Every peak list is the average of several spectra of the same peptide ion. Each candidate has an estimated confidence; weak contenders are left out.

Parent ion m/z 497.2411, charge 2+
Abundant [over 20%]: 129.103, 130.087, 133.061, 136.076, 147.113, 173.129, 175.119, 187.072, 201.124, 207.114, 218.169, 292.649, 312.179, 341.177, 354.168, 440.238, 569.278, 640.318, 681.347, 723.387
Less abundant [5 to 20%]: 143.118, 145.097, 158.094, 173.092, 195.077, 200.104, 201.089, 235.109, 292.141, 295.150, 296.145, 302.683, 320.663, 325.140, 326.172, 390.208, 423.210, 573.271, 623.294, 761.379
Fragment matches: 175.119 y1 +R, 312.179 y2 +H, 440.238 y3 +Q, 569.278 y4 +E, 640.318 y5 +A, 320.663 y5(2+), 354.168 b3 +E[-18.0106]EI, 158.094 y1-NH3, 295.150 y2-NH3, 423.210 y3-NH3, 623.294 y5-NH3, 326.172 a3
Putative IDs: {"E[-18.0106]EIAEQHR": 0.98}
Modifications: cyclisation to pyroglutamate on E1 | Matched intensity: 35% | Backbone bonds with an ion: 5 of 7 | Source protein: Formate acetyltransferase 1 (pflB, P09373) | Order not shown by the fragments: E1-I3

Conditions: Sample: Escherichia coli. Precursor fragmentation: HCD.